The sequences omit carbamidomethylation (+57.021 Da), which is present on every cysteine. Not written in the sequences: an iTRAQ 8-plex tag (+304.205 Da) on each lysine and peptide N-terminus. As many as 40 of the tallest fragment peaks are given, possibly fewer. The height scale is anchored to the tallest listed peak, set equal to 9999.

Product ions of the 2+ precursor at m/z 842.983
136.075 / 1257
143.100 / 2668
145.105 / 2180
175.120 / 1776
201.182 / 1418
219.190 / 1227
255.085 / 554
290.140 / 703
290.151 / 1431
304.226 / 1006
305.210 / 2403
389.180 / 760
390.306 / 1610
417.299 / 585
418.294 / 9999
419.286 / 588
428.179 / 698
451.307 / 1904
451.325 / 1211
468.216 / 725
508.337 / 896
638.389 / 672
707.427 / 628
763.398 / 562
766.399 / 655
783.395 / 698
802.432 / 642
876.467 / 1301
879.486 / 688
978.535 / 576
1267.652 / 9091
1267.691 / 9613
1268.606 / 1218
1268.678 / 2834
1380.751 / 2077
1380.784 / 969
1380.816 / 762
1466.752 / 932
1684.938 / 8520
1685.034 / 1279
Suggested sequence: IPSGFISYILN[Deamidated]R
Conf.: fair, 70%
Measured neutral mass: 1683.951 Da
Ions assigned:
  175.120 y1 +R
  290.151 y2 +N[Deamidated]
  766.399 y6
  879.486 y7 +I
  1267.652 y11
  418.294 b1 +I
  390.306 a1
  1684.938 precursor
  389.180 internal-PSGF
  136.075 imm. Y
  305.210 whole tag

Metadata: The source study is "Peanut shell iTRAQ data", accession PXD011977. The sample was taken from Arachis hypogaea. Experimental condition: run type: fraction series; material: shell; extract: high-pH reversed-phase peptide fraction; itraq channels: mixed treatment conditions. Peptides were produced with trypsin as the protease. The measurements were made on TripleTOF 5600.